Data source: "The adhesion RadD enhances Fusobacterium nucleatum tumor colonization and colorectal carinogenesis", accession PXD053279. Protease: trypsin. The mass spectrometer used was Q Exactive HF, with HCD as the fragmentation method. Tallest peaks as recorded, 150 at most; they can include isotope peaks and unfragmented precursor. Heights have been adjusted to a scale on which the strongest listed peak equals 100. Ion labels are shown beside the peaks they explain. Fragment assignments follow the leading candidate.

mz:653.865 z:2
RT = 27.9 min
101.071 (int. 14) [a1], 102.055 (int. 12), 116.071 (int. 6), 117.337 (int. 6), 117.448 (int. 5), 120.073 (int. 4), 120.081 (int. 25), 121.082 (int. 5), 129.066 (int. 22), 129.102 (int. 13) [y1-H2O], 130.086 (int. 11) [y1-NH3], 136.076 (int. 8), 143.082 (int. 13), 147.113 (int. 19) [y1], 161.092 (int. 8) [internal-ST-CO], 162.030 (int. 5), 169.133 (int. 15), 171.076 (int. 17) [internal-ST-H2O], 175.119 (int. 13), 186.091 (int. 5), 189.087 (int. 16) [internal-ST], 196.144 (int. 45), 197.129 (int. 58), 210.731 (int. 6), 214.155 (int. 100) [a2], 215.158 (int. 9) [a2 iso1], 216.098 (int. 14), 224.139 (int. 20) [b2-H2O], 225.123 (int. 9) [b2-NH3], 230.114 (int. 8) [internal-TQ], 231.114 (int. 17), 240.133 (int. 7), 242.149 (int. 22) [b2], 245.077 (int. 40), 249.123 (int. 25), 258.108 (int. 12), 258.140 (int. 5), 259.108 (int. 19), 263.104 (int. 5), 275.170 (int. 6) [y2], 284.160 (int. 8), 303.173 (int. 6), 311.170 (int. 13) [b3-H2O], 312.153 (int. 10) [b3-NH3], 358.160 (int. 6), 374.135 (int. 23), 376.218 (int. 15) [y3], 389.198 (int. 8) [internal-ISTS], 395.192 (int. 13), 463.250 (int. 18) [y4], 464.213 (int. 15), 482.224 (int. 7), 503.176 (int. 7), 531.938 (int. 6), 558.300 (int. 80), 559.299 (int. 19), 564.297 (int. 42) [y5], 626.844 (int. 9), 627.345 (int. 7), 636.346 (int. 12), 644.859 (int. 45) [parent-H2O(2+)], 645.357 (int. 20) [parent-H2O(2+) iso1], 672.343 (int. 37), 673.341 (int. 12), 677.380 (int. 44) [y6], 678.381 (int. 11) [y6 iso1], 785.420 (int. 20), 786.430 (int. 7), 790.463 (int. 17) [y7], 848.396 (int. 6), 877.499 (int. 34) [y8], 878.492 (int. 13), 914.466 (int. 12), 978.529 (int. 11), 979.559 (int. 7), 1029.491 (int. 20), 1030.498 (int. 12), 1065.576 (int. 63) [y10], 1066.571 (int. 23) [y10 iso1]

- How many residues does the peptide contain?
  Length: 12 residues.

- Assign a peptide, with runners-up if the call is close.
  * QISTSIITSTQK 99%

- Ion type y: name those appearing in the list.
  y1, y2, y3, y4, y5, y6, y7, y8 and y10.

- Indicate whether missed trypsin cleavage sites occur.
  None present.

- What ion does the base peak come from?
  m/z 214.155: a2, the first 2 residues (QI), charge 1+, minus CO.

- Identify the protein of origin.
  NADH-ubiquinone oxidoreductase chain 5 (MT-ND5, P03915), residues 570 to 581.